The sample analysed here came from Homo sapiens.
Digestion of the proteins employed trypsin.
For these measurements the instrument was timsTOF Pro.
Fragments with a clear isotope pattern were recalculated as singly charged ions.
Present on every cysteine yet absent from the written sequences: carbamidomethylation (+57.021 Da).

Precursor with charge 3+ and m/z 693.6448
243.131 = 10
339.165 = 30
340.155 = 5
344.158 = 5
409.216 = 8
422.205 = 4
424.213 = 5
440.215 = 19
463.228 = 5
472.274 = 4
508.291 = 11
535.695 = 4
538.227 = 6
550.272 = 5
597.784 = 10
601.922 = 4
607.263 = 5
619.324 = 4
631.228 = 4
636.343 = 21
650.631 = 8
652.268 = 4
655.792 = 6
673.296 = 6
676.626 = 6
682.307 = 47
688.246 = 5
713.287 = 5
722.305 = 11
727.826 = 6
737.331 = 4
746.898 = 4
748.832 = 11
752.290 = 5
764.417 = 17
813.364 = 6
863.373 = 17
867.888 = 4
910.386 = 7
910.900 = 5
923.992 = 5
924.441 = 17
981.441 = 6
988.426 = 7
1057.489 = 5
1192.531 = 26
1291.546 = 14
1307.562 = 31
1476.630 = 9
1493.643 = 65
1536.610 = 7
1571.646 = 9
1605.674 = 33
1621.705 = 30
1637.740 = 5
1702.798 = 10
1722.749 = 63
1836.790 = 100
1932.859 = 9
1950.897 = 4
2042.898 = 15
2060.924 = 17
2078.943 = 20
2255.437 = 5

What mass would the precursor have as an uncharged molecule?
Neutral mass: 2077.913 Da; formula: (m/z − 1.00728) × 3.

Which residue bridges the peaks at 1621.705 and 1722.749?
With a residue mass of 101.048, threonine (T) matches the gap of 101.044.

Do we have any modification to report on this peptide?
No modification to report.

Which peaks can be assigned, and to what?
[(409.216, "y3"), (508.291, "y4"), (636.343, "y5"), (764.417, "y6"), (924.441, "y7"), (1192.531, "y9"), (1307.562, "y10"), (1493.643, "y11"), (1621.705, "y12"), (1722.749, "y13"), (1836.790, "y14"), (650.631, "y15^3"), (243.131, "b2"), (722.305, "b11^2"), (1571.646, "b12"), (619.324, "y5-NH3"), (1476.630, "y11-NH3"), (910.386, "y14-NH3^2"), (1932.859, "y15-NH3"), (339.165, "b3-H2O"), (340.155, "b3-NH3"), (440.215, "b4-H2O"), (713.287, "b11-H2O^2"), (344.158, "NTQ internal")]

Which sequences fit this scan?
ELNTQWDHMCQQVYAR, probability 0.99